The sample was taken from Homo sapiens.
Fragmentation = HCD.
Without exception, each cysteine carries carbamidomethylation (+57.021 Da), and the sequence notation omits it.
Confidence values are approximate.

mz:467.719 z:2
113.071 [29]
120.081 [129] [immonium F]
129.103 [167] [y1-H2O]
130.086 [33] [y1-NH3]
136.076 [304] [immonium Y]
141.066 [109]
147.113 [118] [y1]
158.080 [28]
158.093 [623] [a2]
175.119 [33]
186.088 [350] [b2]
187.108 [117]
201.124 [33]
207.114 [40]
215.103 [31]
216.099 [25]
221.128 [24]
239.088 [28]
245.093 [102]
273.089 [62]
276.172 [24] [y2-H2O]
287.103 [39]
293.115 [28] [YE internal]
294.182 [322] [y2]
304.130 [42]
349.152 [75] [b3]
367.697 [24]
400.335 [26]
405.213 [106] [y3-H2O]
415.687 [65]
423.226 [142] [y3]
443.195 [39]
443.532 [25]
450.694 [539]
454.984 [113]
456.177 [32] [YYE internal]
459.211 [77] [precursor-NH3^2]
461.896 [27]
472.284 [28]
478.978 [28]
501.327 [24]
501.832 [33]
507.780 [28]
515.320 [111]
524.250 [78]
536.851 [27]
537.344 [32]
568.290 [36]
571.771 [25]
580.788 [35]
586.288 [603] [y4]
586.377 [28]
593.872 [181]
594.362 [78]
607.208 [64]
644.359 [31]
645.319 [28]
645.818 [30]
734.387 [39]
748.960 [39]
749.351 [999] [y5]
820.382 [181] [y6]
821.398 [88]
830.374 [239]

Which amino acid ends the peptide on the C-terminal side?
It is lysine (K).

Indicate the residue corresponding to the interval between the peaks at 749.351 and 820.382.
Taking the difference yields 71.031, in agreement with alanine (A), residue mass 71.037.

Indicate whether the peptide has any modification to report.
No, none to report.

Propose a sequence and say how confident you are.
NAYYEFK
Confidence: very strong

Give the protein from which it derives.
Splicing factor, suppressor of white-apricot homolog (SFSWAP, Q12872), residues 496 to 502.

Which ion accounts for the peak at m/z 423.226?
The peak at m/z 423.226 is the ion y3, which here means the last 3 residues (EFK), charge 1+.

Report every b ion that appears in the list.
b2 and b3.